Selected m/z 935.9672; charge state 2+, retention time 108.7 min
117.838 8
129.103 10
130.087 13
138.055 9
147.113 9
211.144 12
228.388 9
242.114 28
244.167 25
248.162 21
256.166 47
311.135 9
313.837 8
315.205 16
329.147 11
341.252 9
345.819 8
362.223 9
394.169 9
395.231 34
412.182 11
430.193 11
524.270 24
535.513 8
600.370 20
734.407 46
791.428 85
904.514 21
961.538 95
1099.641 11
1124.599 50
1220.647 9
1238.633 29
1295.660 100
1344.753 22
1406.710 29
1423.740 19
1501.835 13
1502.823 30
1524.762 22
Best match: GTTSTQGNYGLGPLEFTK - very high
Molecular formula: C82H127N21O29
Monoisotopic mass: 1869.9109 Da
Mass error: +4.8 ppm
Matched intensity: 68%
Cleavages seen: 12 of 17
Organism: Saccharomyces cerevisiae
Neutral mass: 1869.920 Da
Labelled peaks: y1-H2O at 129.10; y1-NH3 at 130.09; y1 at 147.11; PL internal at 211.14; b3-H2O at 242.11; y2 at 248.16; b4-H2O at 329.15; y3 at 395.23; b5-H2O at 430.19; y4 at 524.27; y6 at 734.41; y7 at 791.43; y8 at 904.51; y9 at 961.54; y10 at 1124.60; y11 at 1238.63; y12 at 1295.66; y13-NH3 at 1406.71; y14 at 1524.76

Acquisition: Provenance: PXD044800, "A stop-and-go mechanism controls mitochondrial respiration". Sample origin: Saccharomyces cerevisiae. The study asks how assembly of respiratory complex IV and ATP synthase (complex V) is coordinated in yeast mitochondria, identifying the protein Mra1 as a brake on complex IV assembly. Mitochondria from wild-type and knockout yeast were analysed by complexome profiling (blue-native gel slices) and by differential label-free proteomics of triplicate mitochondrial preparations. Conditions of this sample: material: mitochondria. The protease here was trypsin. Acquired on Orbitrap Exploris 480.